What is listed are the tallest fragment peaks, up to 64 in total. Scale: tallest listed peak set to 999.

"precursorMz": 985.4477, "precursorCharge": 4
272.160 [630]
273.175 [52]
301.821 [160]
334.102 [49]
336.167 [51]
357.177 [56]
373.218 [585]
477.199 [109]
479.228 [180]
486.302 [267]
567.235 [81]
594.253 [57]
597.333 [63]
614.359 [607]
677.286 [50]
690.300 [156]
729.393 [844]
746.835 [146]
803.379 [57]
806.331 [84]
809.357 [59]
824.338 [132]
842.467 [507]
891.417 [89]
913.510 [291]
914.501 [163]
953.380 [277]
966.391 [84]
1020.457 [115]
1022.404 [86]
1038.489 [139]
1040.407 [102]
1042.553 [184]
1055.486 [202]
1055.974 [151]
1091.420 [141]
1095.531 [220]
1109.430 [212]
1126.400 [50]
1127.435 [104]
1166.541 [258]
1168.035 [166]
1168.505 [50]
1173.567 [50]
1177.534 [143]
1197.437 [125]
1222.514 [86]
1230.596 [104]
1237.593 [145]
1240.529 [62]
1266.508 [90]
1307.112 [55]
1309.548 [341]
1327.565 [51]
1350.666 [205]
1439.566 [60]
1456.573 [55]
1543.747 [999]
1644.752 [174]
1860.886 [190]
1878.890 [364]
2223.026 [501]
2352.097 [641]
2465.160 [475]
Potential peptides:
1. FIW[+31.9898]DTEESSLSM[+15.9949]IELAC[+57.0215]PHTPESGMEALDQITPR	85%
2. other	15%
Elemental formula: C168H260N42O61S3
Monoisotopic mass: 3937.7696 Da
Precursor mass error: -2.0 ppm
Matched intensity: 73%
Backbone bonds with an ion: 25 of 33
Source protein: AA1-like domain-containing protein (SMACR_04579, A0A8S9A4B2)
Protein positions: 114-147
Species: Sordaria macrospora
Observed mass: 3937.762 Da
Assignments: y3 +TPR (373.218), y4 +I (486.302), y5 +Q (614.359), y6 +D (729.393), y7 +L (842.467), y8 +A (913.510), y9 +E (1042.553), y10 +M (1173.567), y11 +G (1230.596), y14 +PES (1543.747), y15 +T (1644.752), y16^2+ +H (891.417), y17 +P (1878.890), y19^2+ +AC[+57.0215] (1055.486), y20 +L (2223.026), y21 +E (2352.097), y22 +I (2465.160), b3 +FIW[+31.9898] (479.228), b4 +D (594.253), b6 +TE (824.338), b7 +E (953.380), b8 +S (1040.407), b9 +S (1127.435), b10 +L (1240.529), b11 +S (1327.565), y5-NH3 (597.333), y17-H2O (1860.886), y21-NH3^2+ (1168.035), b5-H2O (677.286), b6-H2O (806.331), b8-H2O (1022.404), b9-H2O (1109.430), b10-H2O (1222.514), b11-H2O (1309.548), b12-H2O (1456.573), W[+31.9898]D internal (334.102), PHT internal (336.167), LDQ internal (357.177), SM[+15.9949]IE internal (477.199)

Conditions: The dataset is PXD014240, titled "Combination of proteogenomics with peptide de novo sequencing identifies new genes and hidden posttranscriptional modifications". The sample was prepared from Sordaria macrospora. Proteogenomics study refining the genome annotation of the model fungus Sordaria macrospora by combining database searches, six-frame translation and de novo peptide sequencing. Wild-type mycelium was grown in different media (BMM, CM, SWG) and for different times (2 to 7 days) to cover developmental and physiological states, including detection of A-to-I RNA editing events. Recorded for this sample: strain: R19027 (wild type); genotype: wild type; genome: PRJNA391581; material: mycelium; time: 7 days; medium: BMM liquid medium; method: trypsin digestion, pH 8. Proteins were cut into peptides with trypsin.